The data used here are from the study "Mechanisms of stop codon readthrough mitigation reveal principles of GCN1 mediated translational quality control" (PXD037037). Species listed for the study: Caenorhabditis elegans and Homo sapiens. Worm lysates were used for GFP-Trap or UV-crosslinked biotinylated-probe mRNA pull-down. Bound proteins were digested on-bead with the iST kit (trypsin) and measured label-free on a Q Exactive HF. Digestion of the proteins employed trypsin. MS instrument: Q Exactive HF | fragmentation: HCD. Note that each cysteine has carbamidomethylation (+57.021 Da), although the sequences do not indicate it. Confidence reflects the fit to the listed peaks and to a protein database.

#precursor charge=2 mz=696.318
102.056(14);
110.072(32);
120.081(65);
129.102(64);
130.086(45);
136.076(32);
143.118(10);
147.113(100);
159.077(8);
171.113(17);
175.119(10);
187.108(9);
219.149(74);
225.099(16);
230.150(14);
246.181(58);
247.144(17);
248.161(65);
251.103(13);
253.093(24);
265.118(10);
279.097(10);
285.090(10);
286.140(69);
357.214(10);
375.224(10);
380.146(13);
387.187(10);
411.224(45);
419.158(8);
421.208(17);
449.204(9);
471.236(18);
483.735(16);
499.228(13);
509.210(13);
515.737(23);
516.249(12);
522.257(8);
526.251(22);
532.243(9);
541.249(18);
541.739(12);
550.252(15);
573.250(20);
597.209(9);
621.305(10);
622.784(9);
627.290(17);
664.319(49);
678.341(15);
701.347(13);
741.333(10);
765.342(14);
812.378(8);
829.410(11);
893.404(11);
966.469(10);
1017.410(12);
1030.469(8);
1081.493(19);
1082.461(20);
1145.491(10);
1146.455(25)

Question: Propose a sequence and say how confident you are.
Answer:
1) FVDHQNM(ox)EEVK (99%)

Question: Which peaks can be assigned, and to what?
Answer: imm. E (102.056); imm. H (110.072); imm. F (120.081); y1-H2O+ (129.102); y1-NH3+ (130.086); y1+ (147.113); a2+ (219.149); DH-CO internal (225.099); y2+ (246.181); b2+ (247.144); DH internal (253.093); y3-H2O+ (357.214); y3+ (375.224); a4+ (471.236); y8-CH4SO++ (483.735); b4+ (499.228); b8++ (509.210); y8++ (515.737); y9-CH4SO++ (541.249); y9++ (573.250); y10++ (622.784); b5+ (627.290); prec-CH4SO++ (664.319); y6-CH4SO+ (701.347); b6+ (741.333); y6+ (765.342); y7-CH4SO+ (829.410); y7+ (893.404); y8-CH4SO+ (966.469); b8+ (1017.410); y8+ (1030.469); y9-CH4SO+ (1081.493); b9-CH4SO+ (1082.461); y9+ (1145.491); b9+ (1146.455)